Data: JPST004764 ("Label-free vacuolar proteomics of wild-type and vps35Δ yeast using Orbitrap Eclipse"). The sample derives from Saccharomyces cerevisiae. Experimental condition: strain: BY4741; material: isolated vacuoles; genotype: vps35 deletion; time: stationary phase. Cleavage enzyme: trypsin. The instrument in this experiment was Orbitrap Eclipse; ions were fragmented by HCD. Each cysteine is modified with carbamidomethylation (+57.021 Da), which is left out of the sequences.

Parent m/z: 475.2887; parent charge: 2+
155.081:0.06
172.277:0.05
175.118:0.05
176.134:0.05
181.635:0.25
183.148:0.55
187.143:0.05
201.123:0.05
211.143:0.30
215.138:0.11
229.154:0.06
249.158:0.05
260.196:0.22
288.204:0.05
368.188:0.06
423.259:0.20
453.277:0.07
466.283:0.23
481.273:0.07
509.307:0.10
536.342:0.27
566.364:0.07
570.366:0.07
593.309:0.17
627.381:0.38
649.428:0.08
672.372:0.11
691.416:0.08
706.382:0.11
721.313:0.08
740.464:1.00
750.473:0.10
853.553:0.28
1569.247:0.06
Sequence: QATLLYLK
P(correct): 99%
Could also be: none found
Modifications: none; Elemental formula: C45H76N10O12; Precursor mass error: -1.7 ppm; Share of listed intensity explained: 24%; Backbone bonds with an ion: 5 of 7; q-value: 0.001; From protein: E3 SUMO-protein ligase SIZ1 (SIZ1, Q04195); Residues: 332-339; Organism: Saccharomyces cerevisiae; Stretches of unproven order: Q1-A2, L7-K8
Ion assignments:
536.342  y4
466.283  parent-18^2
260.196  y2
423.259  y3
672.372  b6-18
509.307  b5-18
750.473  y6
649.428  y5